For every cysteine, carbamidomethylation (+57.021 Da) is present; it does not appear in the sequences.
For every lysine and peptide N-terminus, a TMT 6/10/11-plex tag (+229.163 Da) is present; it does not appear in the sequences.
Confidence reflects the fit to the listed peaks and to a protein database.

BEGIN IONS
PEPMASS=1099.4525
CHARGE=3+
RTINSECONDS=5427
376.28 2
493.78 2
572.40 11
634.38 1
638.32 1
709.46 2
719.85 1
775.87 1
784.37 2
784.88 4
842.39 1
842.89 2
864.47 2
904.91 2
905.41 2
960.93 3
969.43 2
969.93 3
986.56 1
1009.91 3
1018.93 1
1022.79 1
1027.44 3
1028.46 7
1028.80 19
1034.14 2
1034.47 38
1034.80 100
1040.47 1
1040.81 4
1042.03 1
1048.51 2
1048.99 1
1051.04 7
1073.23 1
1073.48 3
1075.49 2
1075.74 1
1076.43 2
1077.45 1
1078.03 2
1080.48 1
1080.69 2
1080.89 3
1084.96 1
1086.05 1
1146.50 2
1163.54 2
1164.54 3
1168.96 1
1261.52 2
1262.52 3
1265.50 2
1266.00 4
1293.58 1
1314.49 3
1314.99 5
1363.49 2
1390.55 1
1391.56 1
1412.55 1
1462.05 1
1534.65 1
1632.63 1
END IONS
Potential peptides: {"LQYTES[Phospho]DDEGS[Phospho]DEYCEGGYHPVK": "probable"}
Modified residues: phosphorylation on S6 and phosphorylation on S11
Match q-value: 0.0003
From protein: non-specific serine/threonine protein kinase (PF3D7_0302100, O77306)
Position in protein: 27-49
What each peak is:
  572.40 y3
  969.93 y15-98^2+ isotope
  1009.91 y15-17^2+
  1262.52 b8 isotope
  1164.54 b8-98 isotope
  905.41 y14-98^2+ isotope
  1163.54 b8-98
  376.28 y1
  1261.52 b8
  784.37 y11^2+
  904.91 y14-98^2+
  493.78 y7^2+
  1048.51 b7-98
  709.46 y4
  1146.50 b7
  969.43 y15-98^2+
  864.47 b5
  719.85 y10^2+
  1391.56 b9 isotope
  638.32 y9^2+
  1390.55 b9
  634.38 b3
  986.56 y7

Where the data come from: The sample derives from Plasmodium falciparum 3D7. Conditions of this sample: strain: 3D7 DiCre PP7-HA:loxP; material: schizonts (saponin-lysed parasite pellet); medium: RPMI 1640 with Albumax II in human erythrocytes; extract: SMOAC phosphopeptide enrichment, basic reversed-phase fractionation; tmt channels: vehicle (DMSO) vs rapamycin-induced PP7 disruption, 5 each; fraction: fraction 4. Enzymatic digestion was performed using trypsin. Spectra were recorded on Orbitrap Eclipse using CID fragmentation.